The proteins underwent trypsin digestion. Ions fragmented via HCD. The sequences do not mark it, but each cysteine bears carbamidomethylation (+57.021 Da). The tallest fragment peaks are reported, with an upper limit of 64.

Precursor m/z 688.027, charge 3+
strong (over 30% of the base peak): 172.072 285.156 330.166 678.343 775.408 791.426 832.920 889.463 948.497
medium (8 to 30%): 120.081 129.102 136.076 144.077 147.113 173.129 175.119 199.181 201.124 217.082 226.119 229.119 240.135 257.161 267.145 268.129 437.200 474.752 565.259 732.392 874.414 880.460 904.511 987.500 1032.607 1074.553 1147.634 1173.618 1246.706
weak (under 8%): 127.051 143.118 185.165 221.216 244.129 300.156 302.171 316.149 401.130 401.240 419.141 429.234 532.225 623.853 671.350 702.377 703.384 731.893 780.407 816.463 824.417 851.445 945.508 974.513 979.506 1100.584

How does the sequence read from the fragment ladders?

Precursor: m/z 688.027; charge: 3+; neutral mass: 2061.059 Da.

y ions: C-terminus first, starting mass water plus a proton (19.018):
y1 175.119: +156.101 = R
y3 437.200: +262.081 = a gap (could be D + F, or D + M(+15.99), or M + M, in either order)
y4 565.259: +128.059 = Q
y5 678.343: +113.084 = L/I
y6 791.426: +113.083 = L/I
y7 904.511: +113.085 = L/I
y8 1032.607: +128.096 = K
y9 1147.634: +115.027 = D
y10 1246.706: +99.072 = V
Gap from the last y ion to MH+: 815.36 = residues left unassigned

Series: b; read from: N-terminus; start: a proton (1.007):
b2 172.072: +171.065 = a gap (could be G + N, in either order)
b3 285.156: +113.084 = L/I

Across the two ladders, b 285.156 to the complement of y 1246.706: 531.21 = residues left unassigned

Putting the steps together: {171.065}L{531.21}VDKLLLQ{262.081}R. This is not a full sequence. Read L as L or I.

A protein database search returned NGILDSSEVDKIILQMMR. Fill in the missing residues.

171.065: NG, 171.064 by calculation
531.21: LDSSE, 531.218 by calculation
262.081: MM, 262.081 by calculation
Its calculated mass is 2061.060 Da, and the precursor gives 2061.059.

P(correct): 0.99
Peak labels: 144.077: a2 | 172.072: b2 | 175.119: y1 | 201.124: int(LD-28) | 217.082: int(SE) | 229.119: int(LD) | 244.129: int(DK) | 257.161: a3 | 267.145: b3-18 | 268.129: b3-17 | 285.156: b3 | 316.149: int(LDS) | 419.141: int(DSSE) | 429.234: int(ILDS) | 437.200: y3 | 565.259: y4 | 623.853: y10^2+ | 678.343: y5 | 731.893: y12^2+ | 732.392: y12^2+ isotope | 775.408: y13^2+ | 791.426: y6 | 832.920: y14^2+ | 880.460: y15-18^2+ | 889.463: y15^2+ | 904.511: y7 | 974.513: y17^2+ | 1032.607: y8 | 1147.634: y9 | 1246.706: y10